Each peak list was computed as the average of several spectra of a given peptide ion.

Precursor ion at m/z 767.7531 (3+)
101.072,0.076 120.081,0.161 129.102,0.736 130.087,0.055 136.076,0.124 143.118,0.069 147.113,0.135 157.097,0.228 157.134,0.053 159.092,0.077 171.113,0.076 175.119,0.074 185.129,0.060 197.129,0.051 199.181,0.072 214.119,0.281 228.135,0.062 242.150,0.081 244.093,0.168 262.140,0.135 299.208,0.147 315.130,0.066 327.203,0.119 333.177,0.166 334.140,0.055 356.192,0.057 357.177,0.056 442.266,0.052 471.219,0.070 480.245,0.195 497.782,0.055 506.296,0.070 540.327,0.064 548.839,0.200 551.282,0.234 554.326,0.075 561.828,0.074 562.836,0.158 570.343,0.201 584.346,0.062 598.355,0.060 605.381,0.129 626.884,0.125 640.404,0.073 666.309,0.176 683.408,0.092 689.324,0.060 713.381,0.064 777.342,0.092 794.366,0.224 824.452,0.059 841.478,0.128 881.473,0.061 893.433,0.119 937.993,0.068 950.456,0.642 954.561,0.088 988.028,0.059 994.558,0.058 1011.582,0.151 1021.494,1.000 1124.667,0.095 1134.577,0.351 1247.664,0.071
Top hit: (+43.01)-LGIKLDKDQLIAGVQDAFADK
Match confidence: confident, 98%
Other possibilities: n/a
Modified residues: carbamylation on the N-terminus
Calculated mass: 2300.2376 Da
Protein: FKBP-type peptidyl-prolyl cis-trans isomerase FkpA (fkpA, P45523)
Residues: 70-90
Organism: Escherichia coli
Peak labels: 101.072 (imm. Q); 120.081 (imm. F); 129.102 (a1); 130.087 (y1-NH3); 143.118 (int(GI-CO)); 147.113 (y1); 157.097 (b1); 157.134 (int(IA-CO)); 171.113 (int(GI)); 185.129 (int(IA)); 214.119 (b2); 228.135 (int(VQ)); 242.150 (int(QL)); 244.093 (int(DQ)); 262.140 (y2); 299.208 (a3); 315.130 (int(QDA)); 327.203 (b3); 333.177 (y3); 334.140 (int(DAF)); 356.192 (int(AGVQ)); 357.177 (int(DQL)); 480.245 (y4); 551.282 (y5); 666.309 (y6); 683.408 (b6); 777.342 (y7-NH3); 794.366 (y7); 893.433 (y8); 950.456 (y9); 988.028 (y18++); 1021.494 (y10); 1134.577 (y11); 1247.664 (y12)

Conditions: Derived from Escherichia coli. Peptide fragmentation: HCD.